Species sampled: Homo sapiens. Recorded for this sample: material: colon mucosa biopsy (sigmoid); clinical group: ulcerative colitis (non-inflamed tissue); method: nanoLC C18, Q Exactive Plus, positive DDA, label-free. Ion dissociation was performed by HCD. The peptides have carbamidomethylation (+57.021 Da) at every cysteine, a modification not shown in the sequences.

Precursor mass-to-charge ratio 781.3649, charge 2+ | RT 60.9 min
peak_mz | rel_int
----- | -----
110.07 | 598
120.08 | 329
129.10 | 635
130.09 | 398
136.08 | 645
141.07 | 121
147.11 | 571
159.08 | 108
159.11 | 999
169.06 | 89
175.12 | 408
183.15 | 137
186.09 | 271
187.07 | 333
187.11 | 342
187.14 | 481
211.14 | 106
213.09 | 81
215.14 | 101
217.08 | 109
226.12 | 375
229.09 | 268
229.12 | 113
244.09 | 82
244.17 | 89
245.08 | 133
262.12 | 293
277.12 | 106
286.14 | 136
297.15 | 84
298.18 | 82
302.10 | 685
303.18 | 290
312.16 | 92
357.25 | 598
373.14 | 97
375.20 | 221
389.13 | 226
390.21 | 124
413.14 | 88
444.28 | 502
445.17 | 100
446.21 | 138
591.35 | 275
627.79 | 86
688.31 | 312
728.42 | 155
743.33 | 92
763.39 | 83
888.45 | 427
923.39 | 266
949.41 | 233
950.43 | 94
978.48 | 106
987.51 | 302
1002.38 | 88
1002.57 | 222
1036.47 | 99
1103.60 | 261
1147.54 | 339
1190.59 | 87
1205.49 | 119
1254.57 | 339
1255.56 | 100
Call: SVNNCVCHFSPLK, probability 99%
PTMs: only the fixed ones | Chemical formula: C66H104N20O20S2 | Mass error: -1.6 ppm | From protein: Proliferation-associated protein 2G4 (PA2G4, Q9UQ80) | Position in protein: 81-93 | Taxon: Homo sapiens
Fragment matches: imm. H 110.07, imm. F 120.08, y1-H2O 129.10, y1-NH3 130.09, y1 147.11, a2 159.11, b2 187.11, int SPL 298.18, y3 357.25, int NNC 389.13, y4 444.28, int CHF 445.17, y5 591.35, y11²⁺ 688.31, y6 728.42, y7 888.45, y8 987.51, y9 1147.54, b10 1205.49